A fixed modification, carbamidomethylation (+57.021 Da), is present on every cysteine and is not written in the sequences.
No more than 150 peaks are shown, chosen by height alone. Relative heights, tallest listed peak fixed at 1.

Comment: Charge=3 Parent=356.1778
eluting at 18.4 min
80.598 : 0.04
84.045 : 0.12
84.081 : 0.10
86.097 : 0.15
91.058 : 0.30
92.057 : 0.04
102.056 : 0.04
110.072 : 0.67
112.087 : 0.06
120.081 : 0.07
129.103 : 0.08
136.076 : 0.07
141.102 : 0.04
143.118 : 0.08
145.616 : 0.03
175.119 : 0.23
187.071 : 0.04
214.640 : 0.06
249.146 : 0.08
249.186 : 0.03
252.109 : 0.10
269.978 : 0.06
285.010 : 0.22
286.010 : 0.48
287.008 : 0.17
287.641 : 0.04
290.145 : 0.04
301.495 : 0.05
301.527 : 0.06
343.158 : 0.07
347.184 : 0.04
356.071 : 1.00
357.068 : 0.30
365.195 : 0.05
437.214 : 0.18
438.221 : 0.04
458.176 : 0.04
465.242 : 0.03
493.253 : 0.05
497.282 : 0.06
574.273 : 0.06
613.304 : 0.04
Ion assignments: 84.045: imm(Q-17); 86.097: imm(L/I); 110.072: imm(H); 112.087: imm(R-17); 120.081: imm(F); 175.119: y1; 252.109: b2; 287.641: y4^2; 290.145: y2; 343.158: y5-17^2; 347.184: b3-18; 365.195: b3; 437.214: y3; 438.221: y3+i; 493.253: b4; 574.273: y4
Peptide call: HNLQHFDR
Probability correct: 99%
Could also be: none
PTMs: none; Molecular formula: C46H67N17O13; Intensity explained: 36%; Precursor neutral mass: 1065.512 Da

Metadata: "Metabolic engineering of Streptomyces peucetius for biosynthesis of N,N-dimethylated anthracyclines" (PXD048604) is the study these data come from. Source organism: Streptomyces peucetius subsp. caesius. Protease for the digest: trypsin. Acquisition: HCD on Q Exactive HF.